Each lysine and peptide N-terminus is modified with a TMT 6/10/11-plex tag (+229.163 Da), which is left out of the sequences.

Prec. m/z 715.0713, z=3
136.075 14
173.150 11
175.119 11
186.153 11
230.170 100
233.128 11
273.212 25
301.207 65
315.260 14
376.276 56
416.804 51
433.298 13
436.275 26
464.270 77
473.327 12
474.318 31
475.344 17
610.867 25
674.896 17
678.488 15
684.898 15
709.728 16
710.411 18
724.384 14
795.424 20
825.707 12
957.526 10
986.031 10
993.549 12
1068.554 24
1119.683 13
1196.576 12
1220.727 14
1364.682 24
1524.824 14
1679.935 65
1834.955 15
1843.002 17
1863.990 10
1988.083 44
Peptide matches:
#1 AYPYAQTGDDKVK, probability 99%
Mods: only the fixed ones | Intensity explained: 69% | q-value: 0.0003 | From protein: CCAAT/enhancer-binding protein zeta (CEBPZ, A0A8C0Z613)
Fragment annotation:
376.28: y1
475.34: y2
416.80: y3²⁺
474.32: y4²⁺
1119.68: y6
1220.73: y7
610.87: y7²⁺
674.90: y8²⁺
710.41: y9²⁺
1679.94: y11
1843.00: y12
301.21: b1
464.27: b2
724.38: b4
795.42: b5
1196.58: b9
273.21: a1
436.28: a2
136.08: immonium Y
230.17: tag ion

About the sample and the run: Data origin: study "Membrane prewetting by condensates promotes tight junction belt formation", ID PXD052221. The sample material stems from Canis lupus familiaris. Experimental condition: strain: MDCK-II. The digest was prepared with trypsin. The experiment used Orbitrap Fusion Lumos as its mass spectrometer.